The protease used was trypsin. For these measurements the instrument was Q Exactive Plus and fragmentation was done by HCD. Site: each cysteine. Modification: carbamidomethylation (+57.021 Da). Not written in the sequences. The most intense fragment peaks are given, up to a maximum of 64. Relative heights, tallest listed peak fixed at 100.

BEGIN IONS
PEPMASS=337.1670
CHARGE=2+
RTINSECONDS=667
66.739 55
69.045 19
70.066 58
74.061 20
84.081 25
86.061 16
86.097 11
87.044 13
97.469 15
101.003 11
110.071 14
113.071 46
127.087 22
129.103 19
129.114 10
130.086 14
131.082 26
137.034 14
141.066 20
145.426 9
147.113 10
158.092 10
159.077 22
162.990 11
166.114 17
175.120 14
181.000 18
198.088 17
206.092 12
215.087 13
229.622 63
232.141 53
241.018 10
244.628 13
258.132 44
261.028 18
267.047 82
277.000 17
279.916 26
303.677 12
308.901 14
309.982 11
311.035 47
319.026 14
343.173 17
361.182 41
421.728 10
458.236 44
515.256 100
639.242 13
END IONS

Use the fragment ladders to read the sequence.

Precursor m/z = 337.1670, charge = 2+, neutral mass = 672.319 Da.

For the y series, read from the C-terminus and start from water plus a proton (19.018):
y1 175.120: +156.102 = R
y2 232.141: +57.021 = G
y3 361.182: +129.041 = E
y4 458.236: +97.054 = P
y5 515.256: +57.020 = G
Delta mass, final y ion to intact peptide (MH+): 158.07 = tentatively A + S, or G + T, order unknown

The steps fix {158.07}GPEGR, where a mass stands for residues that they leave open.

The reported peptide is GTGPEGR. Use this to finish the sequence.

The gap of 158.07 is GT, calculated 158.069.
Calculated mass 672.319 Da; observed 672.319 Da.

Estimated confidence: almost certain
Ions assigned:
70.07 → Imm-P
74.06 → Imm-T
129.11 → Imm-R
131.08 → a2
141.07 → b2-H2O
158.09 → y1-NH3
159.08 → b2
175.12 → y1
198.09 → b3-H2O
229.62 → y4^2
232.14 → y2
258.13 → y5^2
343.17 → y3-H2O
361.18 → y3
458.24 → y4
515.26 → y5